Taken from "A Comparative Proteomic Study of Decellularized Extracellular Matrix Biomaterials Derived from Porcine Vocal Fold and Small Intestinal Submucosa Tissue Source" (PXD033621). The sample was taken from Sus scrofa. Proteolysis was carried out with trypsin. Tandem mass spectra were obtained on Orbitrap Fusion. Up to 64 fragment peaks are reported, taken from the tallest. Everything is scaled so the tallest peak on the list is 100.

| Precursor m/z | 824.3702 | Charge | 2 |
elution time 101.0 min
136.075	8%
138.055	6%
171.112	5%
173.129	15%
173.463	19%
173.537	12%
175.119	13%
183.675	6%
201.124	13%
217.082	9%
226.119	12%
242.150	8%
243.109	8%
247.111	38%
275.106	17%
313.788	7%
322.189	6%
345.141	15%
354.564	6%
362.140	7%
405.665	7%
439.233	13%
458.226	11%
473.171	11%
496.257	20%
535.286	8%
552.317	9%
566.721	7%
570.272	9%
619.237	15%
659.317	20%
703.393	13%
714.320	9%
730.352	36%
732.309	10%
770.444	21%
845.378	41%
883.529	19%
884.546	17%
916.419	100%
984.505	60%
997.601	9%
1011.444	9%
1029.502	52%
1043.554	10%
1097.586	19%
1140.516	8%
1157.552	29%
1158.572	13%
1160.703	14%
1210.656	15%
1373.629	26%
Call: C(cm)LSEQIADAYSSFR 99%
PTMs: carboxymethylation on C1
Matched intensity: 60%
Bond coverage: 11 of 13
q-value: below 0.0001
From protein: Torsin-1A-interacting protein 1 (TOR1AIP1, A0A8D0S0I0)
Protein positions: 461-474
Observed mass: 1646.726 Da
Order not shown by the fragments: C1-L2
Annotation: immonium Y (136.075) | int(LS-28) (173.129) | y1 (175.119) | int(LS) (201.124) | int(SE) (217.082) | int(QI) (242.150) | a2 (247.111) | b2 (275.106) | y2 (322.189) | int(SEQ) (345.141) | b3 (362.140) | int(LSEQ) (458.226) | b4-18 (473.171) | y4 (496.257) | y10-18(2+) (570.272) | b5 (619.237) | y5 (659.317) | b6-18 (714.320) | y6 (730.352) | y7 (845.378) | y8 (916.419) | y9 (1029.502) | y10-17 (1140.516) | y10 (1157.552) | y12 (1373.629)
Another precursor seems to contribute: PQNVILPGPAPWGFR/2 at m/z 824.95, with b2 (226.119) | b4 (439.233) | b5 (552.317) | y9 (984.505) | y10 (1097.586)